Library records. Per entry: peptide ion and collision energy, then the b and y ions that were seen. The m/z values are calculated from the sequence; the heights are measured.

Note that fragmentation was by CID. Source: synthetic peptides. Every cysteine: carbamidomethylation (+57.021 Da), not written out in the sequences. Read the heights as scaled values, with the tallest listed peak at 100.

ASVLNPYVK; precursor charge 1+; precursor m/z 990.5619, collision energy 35
371.229  1.0 = b4+
409.245  3.0 = y3+
485.272  5.0 = b5+
506.297  100.0 = y4+
582.325  2.0 = b6+
620.340  23.0 = y5+
733.424  16.0 = y6+
745.388  9.0 = b7+
832.493  6.0 = y7+
844.456  22.0 = b8+
919.525  2.0 = y8+

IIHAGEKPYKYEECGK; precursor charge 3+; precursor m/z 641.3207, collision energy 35
364.234  20.6 = b3+
435.271  5.9 = b4+
493.208  5.9 = y4+
505.277  2.9 = b9++
569.324  11.8 = b10++
587.266  26.5 = y9++
621.336  20.6 = b6+
622.250  14.7 = y5+
651.313  17.6 = y10++
715.377  8.8 = b12++
744.345  50.0 = y12++
749.430  5.9 = b7+
779.864  100.0 = y13++
785.313  14.7 = y6+
848.393  76.5 = y14++
888.425  2.9 = b15++
913.408  2.9 = y7+
1173.525  2.9 = y9+

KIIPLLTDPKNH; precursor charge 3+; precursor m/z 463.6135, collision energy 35
156.077  7.7 = y1+
248.137  92.3 = y4++
355.270  15.4 = b3+
356.175  15.4 = y6++
398.215  15.4 = y3+
412.717  15.4 = y7++
452.323  100.0 = b4+
495.267  46.1 = y4+
496.313  15.4 = b9++
517.785  92.3 = y9++
560.360  15.4 = b10++
565.407  38.5 = b5+
574.327  61.5 = y10++
610.294  15.4 = y5+
617.382  15.4 = b11++
630.869  53.9 = y11++
678.491  7.7 = b6+
711.342  23.1 = y6+
894.566  23.1 = b8+